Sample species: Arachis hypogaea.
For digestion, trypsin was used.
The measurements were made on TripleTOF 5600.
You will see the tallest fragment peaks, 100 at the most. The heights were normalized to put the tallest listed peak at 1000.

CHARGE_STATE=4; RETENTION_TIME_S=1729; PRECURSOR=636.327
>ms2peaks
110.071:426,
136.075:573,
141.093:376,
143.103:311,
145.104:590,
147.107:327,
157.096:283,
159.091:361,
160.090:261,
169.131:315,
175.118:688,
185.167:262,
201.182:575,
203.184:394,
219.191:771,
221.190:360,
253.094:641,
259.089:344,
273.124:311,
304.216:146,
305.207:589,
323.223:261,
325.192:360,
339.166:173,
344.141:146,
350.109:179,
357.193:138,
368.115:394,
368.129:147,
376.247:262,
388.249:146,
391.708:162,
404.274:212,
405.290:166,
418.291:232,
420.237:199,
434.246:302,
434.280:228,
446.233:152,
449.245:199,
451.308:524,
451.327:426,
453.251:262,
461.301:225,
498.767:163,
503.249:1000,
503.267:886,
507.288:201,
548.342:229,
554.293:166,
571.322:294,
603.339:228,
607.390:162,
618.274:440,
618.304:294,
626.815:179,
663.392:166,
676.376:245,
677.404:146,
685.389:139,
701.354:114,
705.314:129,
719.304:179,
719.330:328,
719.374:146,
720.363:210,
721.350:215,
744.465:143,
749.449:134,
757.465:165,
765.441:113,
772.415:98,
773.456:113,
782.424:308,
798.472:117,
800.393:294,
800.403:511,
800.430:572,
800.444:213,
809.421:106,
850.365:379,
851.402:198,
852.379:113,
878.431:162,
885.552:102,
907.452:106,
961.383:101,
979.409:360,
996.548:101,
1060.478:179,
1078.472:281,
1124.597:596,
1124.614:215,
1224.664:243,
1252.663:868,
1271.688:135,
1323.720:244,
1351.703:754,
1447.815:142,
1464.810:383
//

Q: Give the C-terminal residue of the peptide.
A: Arginine, symbol R.

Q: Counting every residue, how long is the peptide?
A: 20 residues.

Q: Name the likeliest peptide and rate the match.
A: DHDK[iTRAQ8plex]PVQQVIVEMTDGGVDR, 99%

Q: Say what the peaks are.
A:
- 110.071: imm. H
- 175.118: y1
- 253.094: b2
- 273.124: y2-NH3
- 350.109: b3-H2O
- 368.115: b3
- 391.708: b4-H2O^2+
- 446.233: y4
- 449.245: b5^2+
- 498.767: b6^2+
- 503.249: y5
- 554.293: b7-NH3^2+
- 618.274: y6
- 676.376: b9^2+
- 685.389: int(HDK[iTRAQ8plex])
- 719.330: y7
- 782.424: b4-H2O
- 800.430: b4
- 850.365: y8
- 979.409: y9
- 996.548: b6
- 1060.478: y10-H2O
- 1078.472: y10
- 1124.597: b7
- 1224.664: a8
- 1252.663: b8
- 1323.720: a9
- 1351.703: b9
- 1464.810: b10

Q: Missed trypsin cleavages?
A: No.

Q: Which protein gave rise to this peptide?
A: Alcohol dehydrogenase 1 (Ahy_B08g094338, A0A444Y8L6), residues 251 to 270 (shared; other genes: 1).

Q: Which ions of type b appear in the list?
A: b2, b3, b4, b5, b6, b7, b8, b9 and b10.

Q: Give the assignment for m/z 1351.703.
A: The annotation at m/z 1351.703 is b9, which stands for the first 9 residues (DHDKPVQQV), charge 1+.